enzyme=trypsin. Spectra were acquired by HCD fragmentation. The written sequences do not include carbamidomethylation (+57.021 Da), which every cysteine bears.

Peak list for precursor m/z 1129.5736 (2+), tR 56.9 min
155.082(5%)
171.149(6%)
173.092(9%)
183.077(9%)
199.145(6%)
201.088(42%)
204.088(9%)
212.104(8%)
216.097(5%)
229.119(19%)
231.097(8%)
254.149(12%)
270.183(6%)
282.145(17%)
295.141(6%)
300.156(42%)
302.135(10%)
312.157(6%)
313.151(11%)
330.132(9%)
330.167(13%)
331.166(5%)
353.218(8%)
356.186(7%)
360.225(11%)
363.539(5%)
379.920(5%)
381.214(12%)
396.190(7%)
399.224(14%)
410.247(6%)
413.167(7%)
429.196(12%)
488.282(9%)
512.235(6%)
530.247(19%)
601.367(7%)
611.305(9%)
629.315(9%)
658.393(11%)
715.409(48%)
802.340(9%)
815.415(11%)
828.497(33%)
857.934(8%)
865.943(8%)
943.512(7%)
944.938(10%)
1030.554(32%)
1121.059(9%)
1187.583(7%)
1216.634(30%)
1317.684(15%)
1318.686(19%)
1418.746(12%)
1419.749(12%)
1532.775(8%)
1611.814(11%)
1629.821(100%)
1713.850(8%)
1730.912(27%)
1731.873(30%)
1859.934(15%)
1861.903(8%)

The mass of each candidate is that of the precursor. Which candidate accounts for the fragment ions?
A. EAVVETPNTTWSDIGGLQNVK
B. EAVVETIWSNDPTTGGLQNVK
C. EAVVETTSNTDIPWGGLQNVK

A.

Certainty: confident
Labelled peaks:
171.149 internal-VV-CO
173.092 a2
183.077 b2-H2O
199.145 internal-VV
201.088 b2
212.104 internal-PN
216.097 internal-NT
229.119 internal-VE
231.097 internal-ET
270.183 internal-AVV
282.145 b3-H2O
295.141 internal-TPN-H2O
300.156 b3
312.157 internal-VET-H2O
313.151 internal-TPN
330.167 internal-VET
360.225 y3
381.214 b4-H2O
399.224 b4
488.282 y4
601.367 y5
611.305 b6-H2O
629.315 b6
658.393 y6
715.409 y7
815.415 y15^2+
828.497 y8
865.943 y16^2+
943.512 y9
1030.554 y10
1121.059 precursor-NH3^2+
1216.634 y11
1317.684 y12
1318.686 y12 13C
1418.746 y13
1419.749 y13 13C
1532.775 y14
1611.814 y15-H2O
1629.821 y15
1713.850 y16-NH3
1859.934 y17